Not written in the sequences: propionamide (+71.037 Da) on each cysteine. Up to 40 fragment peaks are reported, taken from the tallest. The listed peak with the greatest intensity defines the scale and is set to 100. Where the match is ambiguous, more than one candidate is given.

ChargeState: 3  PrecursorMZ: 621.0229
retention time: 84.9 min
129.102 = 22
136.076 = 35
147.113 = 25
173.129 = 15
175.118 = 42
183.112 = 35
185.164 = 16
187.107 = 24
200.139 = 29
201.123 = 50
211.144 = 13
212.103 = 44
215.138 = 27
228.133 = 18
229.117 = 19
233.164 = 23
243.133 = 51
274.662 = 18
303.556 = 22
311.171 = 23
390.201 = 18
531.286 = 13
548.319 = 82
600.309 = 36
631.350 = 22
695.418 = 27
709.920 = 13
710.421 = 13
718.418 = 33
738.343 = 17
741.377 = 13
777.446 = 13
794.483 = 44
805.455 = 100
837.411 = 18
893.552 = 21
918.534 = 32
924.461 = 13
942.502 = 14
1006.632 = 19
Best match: QVTNPESVLVVGQHILK
Assignment confidence: 0.90
Competing matches: none
Modifications: none | Chemical formula: C83H141N23O25 | Theoretical neutral mass: 1860.0469 Da | Intensity explained: 27% | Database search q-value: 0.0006 | Organism: Bos taurus | Measured neutral mass: 1860.047 Da | Order not shown by the fragments: Q1-V2, T3-N4, P5-V8, G12-L16
Peak labels: 147.113 y1, 695.418 y6, 794.483 y7, 893.552 y8, 1006.632 y9, 709.920 y13(2+), 228.133 b2, 129.102 y1-H2O, 777.446 y7-NH3, 311.171 b3-H2O, 738.343 b7-H2O, 837.411 b8-H2O, 200.139 a2, 710.421 y13(2+) 13C
Likely interfering peptide: LEFIQPNVISGIPIYR (3+, m/z 620.35): 175.118 y1, 243.133 b2, 390.201 b3, 548.319 y4, 718.418 y6, 805.455 y7, 918.534 y8

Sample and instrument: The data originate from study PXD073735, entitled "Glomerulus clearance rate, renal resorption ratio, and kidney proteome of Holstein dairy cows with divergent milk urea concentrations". The sample was sourced from Bos taurus. The sample: strain: German Holstein; material: kidney cortex and medulla; medium: total mixed ration, 15% crude protein. Protein digestion was performed with trypsin. The spectra were recorded on Q Exactive HF.